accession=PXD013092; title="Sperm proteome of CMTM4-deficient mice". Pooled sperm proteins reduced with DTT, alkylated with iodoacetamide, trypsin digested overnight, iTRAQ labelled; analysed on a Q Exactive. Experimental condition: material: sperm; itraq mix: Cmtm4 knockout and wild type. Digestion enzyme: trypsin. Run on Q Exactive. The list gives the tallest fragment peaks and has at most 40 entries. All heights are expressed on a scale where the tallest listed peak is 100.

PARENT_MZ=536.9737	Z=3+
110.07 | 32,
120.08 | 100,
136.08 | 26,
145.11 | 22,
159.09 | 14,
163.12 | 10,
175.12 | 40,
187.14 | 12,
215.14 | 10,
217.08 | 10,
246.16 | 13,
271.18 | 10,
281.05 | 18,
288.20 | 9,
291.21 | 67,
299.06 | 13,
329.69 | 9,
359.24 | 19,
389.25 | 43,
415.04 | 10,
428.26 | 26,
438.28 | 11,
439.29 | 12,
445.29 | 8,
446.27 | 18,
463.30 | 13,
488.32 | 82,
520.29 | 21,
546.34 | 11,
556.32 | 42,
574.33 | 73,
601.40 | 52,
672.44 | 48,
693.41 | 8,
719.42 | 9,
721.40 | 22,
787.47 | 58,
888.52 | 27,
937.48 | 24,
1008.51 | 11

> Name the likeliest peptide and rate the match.
(itraq4)-TLSQFTDALVTIR (prob. 99%)

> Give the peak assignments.
immonium F 120.08
tag ion 145.11
y1 175.12
internal TI-CO 187.14
internal TI 215.14
internal TD 217.08
b1 246.16
y2-NH3 271.18
y2 288.20
b2 359.24
y3 389.25
b3-H2O 428.26
b3 446.27
y4 488.32
a4 546.34
b4-H2O 556.32
b4 574.33
y5 601.40
y6 672.44
a5 693.41
b5 721.40
y7 787.47
y8 888.52
b7 937.48
b8 1008.51

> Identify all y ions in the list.
y1, y2, y3, y4, y5, y6, y7 and y8.

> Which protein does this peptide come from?
[Pyruvate dehydrogenase (acetyl-transferring)] kinase isozyme 2, mitochondrial (Pdk2, Q9JK42), residues 108 to 120.

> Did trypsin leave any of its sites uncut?
No missed sites.